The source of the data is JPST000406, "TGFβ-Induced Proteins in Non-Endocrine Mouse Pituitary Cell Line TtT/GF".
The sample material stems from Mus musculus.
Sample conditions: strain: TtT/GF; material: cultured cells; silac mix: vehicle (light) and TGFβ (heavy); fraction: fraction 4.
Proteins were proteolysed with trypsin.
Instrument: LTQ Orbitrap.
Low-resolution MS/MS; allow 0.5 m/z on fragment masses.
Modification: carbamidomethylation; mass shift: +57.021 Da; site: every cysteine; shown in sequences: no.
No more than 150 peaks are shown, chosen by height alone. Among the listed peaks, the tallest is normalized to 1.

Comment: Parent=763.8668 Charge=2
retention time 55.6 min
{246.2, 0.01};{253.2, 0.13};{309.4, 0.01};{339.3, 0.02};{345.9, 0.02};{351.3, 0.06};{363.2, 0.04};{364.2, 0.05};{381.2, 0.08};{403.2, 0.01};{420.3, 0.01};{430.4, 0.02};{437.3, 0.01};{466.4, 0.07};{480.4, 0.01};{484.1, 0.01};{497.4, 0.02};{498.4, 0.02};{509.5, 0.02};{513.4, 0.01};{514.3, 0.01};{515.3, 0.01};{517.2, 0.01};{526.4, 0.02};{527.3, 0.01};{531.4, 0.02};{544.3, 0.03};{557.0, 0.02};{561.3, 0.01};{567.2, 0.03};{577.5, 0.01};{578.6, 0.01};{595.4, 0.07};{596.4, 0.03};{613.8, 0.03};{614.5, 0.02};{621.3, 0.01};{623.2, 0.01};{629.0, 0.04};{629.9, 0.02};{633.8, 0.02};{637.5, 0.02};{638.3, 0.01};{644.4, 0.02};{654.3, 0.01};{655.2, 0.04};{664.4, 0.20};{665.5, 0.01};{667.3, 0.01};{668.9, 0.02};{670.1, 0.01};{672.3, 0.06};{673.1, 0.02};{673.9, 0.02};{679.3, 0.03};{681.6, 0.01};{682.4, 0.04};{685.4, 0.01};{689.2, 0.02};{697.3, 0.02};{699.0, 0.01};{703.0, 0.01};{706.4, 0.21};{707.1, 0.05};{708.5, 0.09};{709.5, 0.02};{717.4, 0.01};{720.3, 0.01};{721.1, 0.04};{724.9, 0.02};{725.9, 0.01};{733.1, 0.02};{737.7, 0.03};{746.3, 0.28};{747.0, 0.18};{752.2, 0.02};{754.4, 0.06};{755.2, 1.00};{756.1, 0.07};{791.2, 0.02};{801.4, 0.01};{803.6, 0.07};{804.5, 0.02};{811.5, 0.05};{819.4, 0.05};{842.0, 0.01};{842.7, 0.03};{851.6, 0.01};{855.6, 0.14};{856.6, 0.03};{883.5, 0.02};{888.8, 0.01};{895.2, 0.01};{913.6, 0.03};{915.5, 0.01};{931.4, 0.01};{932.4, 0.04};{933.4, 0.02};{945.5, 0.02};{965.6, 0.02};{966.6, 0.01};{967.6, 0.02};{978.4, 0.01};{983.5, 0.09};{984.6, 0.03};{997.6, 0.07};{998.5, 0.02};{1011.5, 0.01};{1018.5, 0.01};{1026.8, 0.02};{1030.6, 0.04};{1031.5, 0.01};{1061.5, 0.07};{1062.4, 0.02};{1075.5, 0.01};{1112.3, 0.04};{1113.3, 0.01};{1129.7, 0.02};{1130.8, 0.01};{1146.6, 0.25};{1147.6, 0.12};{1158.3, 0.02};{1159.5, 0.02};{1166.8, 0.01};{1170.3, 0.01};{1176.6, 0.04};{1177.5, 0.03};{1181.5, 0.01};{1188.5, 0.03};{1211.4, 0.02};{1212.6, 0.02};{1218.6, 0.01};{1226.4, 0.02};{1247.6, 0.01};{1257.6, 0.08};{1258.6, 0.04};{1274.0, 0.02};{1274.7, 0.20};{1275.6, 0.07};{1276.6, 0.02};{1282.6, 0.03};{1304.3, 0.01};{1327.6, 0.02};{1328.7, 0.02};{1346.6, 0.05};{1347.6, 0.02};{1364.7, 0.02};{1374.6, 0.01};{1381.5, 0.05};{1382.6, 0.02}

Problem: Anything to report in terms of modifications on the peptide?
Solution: Yes, it bears a heavy SILAC label on R12.

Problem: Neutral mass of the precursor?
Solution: With 1.00728 as the proton mass, (m/z − 1.00728) × 2 = 1525.719 Da.

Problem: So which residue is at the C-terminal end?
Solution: That is arginine (R).

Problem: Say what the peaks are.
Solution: [(253.2, "b2"), (351.3, "y3"), (363.2, "b3-H2O"), (364.2, "b3-NH3"), (381.2, "b3"), (466.4, "y4"), (544.3, "b4"), (595.4, "y5"), (596.4, "y5 isotope"), (644.4, "a5"), (655.2, "b5-NH3"), (672.3, "b5"), (673.1, "b5 isotope"), (706.4, "y11(2+)"), (708.5, "y6"), (709.5, "y6 isotope"), (755.2, "p-H2O(2+)"), (819.4, "b6"), (855.6, "y7"), (856.6, "y7 isotope"), (932.4, "b7"), (933.4, "b7 isotope"), (965.6, "y8-H2O"), (966.6, "y8-H2O isotope"), (983.5, "y8"), (984.6, "y8 isotope"), (1061.5, "b8"), (1062.4, "b8 isotope"), (1146.6, "y9"), (1147.6, "y9 isotope"), (1159.5, "b9-NH3"), (1176.6, "b9"), (1177.5, "b9 isotope"), (1257.6, "y10-NH3"), (1258.6, "y10-NH3 isotope"), (1274.7, "y10"), (1275.6, "y10 isotope"), (1346.6, "b11"), (1347.6, "b11 isotope")]

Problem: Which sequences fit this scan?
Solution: {"DHQYQFLEDAVR[Label:13C(6)]": "99%"}